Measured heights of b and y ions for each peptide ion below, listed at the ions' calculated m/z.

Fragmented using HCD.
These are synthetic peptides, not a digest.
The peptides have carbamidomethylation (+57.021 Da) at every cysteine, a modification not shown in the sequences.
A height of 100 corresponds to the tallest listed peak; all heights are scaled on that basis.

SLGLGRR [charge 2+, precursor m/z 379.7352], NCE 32
175.119 100 y1
201.123 48 b2
251.166 6 y4^2
258.145 38 b3
279.677 38 y5^2
336.219 41 y6^2
388.242 21 y3
501.326 8 y4
558.347 78 y5
584.352 14 b6
671.431 3 y6

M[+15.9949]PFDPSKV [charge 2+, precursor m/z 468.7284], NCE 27
118.086 13 y1
215.637 5 y4^2
245.095 15 b2
246.181 20 y2
333.213 8 y3
392.164 12 b3
395.211 16 y7^2
410.189 6 b7^2
430.266 100 y4
507.191 46 b4
545.293 18 y5
691.276 27 b6
692.361 12 y6
789.414 22 y7

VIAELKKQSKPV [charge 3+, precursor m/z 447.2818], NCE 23
213.160 11 b2
215.139 7 y2
464.303 4 y8^2
528.824 4 y9^2
564.343 100 y10^2
620.885 19 y11^2

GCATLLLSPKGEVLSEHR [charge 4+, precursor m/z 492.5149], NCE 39
156.593 5 y2^2
175.119 53 y1
218.059 50 b2
264.630 10 y4^2
289.096 8 b3
312.178 72 y2
321.172 6 y5^2
390.144 4 b4
441.220 17 y3
463.738 3 y8^2
527.786 38 y9^2
528.253 95 y4
576.312 89 y10^2
598.314 20 b17^3
616.312 3 b6
619.828 53 y11^2
641.337 54 y5
676.370 15 y12^2
732.912 29 y13^2
740.405 29 y6
789.454 7 y14^2
869.448 16 y7
926.469 100 y8
1054.564 22 y9
1151.617 28 y10
1227.640 4 b12
1238.649 9 y11
1351.733 3 y12

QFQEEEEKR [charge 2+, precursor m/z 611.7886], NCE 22
175.119 38 y1
276.134 58 b2
303.214 81 y2
404.193 20 b3
432.257 20 y3
474.225 30 y7^2
533.235 14 b4
547.759 32 y8^2
561.299 46 y4
662.278 14 b5
690.342 41 y5
819.384 60 y6
920.363 41 b7
947.443 100 y7
1048.458 16 b8

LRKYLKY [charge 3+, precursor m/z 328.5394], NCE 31
182.081 65 y1
270.192 52 b2
281.179 39 b4^2
293.665 5 y4^2
310.176 85 y2
337.721 14 b5^2
398.287 100 b3
401.769 31 b6^2
423.260 34 y3
435.763 20 y6^2
561.351 71 b4
674.435 52 b5